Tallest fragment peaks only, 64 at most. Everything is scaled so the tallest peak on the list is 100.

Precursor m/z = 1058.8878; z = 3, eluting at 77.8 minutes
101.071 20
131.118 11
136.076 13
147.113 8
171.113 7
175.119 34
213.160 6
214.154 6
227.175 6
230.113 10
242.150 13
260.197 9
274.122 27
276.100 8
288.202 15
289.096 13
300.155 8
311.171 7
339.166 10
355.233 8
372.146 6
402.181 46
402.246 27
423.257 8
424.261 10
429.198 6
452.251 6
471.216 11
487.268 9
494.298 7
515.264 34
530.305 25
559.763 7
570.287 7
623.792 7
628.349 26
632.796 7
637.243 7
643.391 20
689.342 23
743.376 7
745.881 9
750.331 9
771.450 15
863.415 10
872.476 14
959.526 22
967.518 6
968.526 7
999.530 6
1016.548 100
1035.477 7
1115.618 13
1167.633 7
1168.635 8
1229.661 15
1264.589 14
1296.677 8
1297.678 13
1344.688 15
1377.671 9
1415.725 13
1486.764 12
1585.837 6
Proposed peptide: LC(cam)QLIDEYTQILVVAADNVGSTQLQNIR
P(correct): 0.70
Alternatives: IC(cam)QLIDEYTQILVVAADNVGSTQLQNIR (confidence 0.30)
Measured neutral mass: 3173.642 Da
Fragment matches, assuming the first: 175.119 (y1) | 288.202 (y2) | 402.246 (y3) | 530.305 (y4) | 643.391 (y5) | 771.450 (y6) | 959.526 (y8) | 1016.548 (y9) | 1115.618 (y10) | 1229.661 (y11) | 1344.688 (y12) | 1415.725 (y13) | 1486.764 (y14) | 1585.837 (y15) | 274.122 (b2) | 402.181 (b3) | 515.264 (b4) | 628.349 (b5) | 743.376 (b6) | 1035.477 (b8) | 1264.589 (b10) | 1377.671 (b11) | 999.530 (y9-NH3) | 487.268 (a4) | 171.113 (internal VA) | 213.160 (internal LV) | 214.154 (internal QL-CO) | 227.175 (internal LI) | 230.113 (internal TQ) | 242.150 (internal QL) | 289.096 (internal C(cam)Q) | 355.233 (internal QLI) | 101.071 (Imm-Q) | 136.076 (Imm-Y)

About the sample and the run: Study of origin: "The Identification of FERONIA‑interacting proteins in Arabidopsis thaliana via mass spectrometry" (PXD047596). Taxonomy: Arabidopsis thaliana. Proteins were subjected to digestion with trypsin. Peptides were fragmented with HCD and the spectra were recorded on Q Exactive HF-X.